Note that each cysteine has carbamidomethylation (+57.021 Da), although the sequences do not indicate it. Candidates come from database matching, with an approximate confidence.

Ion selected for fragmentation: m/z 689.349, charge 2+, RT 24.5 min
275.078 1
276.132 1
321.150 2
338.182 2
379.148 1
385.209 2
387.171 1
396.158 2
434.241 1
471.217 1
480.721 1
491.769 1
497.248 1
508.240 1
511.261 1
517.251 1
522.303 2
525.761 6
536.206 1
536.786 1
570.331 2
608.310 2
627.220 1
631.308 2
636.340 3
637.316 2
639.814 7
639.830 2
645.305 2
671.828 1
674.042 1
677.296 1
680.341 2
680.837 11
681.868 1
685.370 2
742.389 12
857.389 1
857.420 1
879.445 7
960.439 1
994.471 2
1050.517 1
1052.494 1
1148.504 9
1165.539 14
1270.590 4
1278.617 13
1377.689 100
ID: VLDGNHGYALYR [secure, 99%]
Modifications: none
Monoisotopic mass: 1376.6837 Da
Explained intensity: 81%
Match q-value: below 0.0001
Source protein: Chaperone protein dnaK (CCNA_01543, A0A0H3C6X4)
Residues: 313-324
Organism: Caulobacter vibrioides
Neutral mass: 1376.683 Da
Peak labels:
338.182 → y2
385.209 → b4
434.241 → y3-NH3
497.248 → y8++
517.251 → y9-NH3++
522.303 → y4
525.761 → y9++
631.308 → y11-NH3++
639.814 → y11++
680.341 → prec-H2O++
680.837 → prec-NH3++
685.370 → y5
742.389 → y6
879.445 → y7
1050.517 → y9
1148.504 → y10-NH3
1165.539 → y10
1278.617 → y11
1377.689 → prec

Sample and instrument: Taxonomy: Caulobacter vibrioides NA1000. Sample conditions: strain: NA1000; medium: PYE. Proteolysis: trypsin. Instrument of acquisition: timsTOF Pro.